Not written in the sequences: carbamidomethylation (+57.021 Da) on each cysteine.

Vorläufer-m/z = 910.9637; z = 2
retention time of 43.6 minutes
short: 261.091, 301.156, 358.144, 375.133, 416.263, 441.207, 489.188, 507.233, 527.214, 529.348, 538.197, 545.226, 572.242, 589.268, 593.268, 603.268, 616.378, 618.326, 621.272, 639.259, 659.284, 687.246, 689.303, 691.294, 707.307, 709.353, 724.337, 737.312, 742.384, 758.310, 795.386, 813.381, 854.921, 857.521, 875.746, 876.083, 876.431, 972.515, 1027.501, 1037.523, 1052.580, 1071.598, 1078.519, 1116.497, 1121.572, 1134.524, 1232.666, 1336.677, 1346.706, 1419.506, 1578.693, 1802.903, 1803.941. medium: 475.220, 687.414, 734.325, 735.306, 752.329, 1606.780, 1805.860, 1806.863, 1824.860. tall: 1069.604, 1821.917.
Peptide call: TLMENYPDGIASIQIR
Confidence in the match: 0.99
Modified residues: none | Formula: C79H129N21O26S | Precursor mass error: -0.5 ppm | Explained intensity: 51% | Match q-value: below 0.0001 | Measured neutral mass: 1819.913 Da | Order not shown by the fragments: T1-L2, M3-E4, P7-D8, G9-I10, Q14-R16
Fragment annotation: y10 1069.60, b6 752.33, y6 687.41, b6-H2O 734.33, y14 1606.78, b6-NH3 735.31, b4 475.22, y5 616.38, y12 1346.71, b5 589.27, y10-NH3 1052.58, y8 857.52, y4 529.35, y11 1232.67, int(MENY) 538.20, a6 724.34, int(MEN) 375.13, b5-NH3 572.24, int(ME) 261.09, b10-H2O 1116.50, y3 416.26, y14-NH3++ 795.39, b10 1134.52

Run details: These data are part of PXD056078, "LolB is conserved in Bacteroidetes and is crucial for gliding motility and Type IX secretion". Source organism: Flavobacterium johnsoniae. The peptides come from proteins digested with trypsin. Data acquired on timsTOF Pro.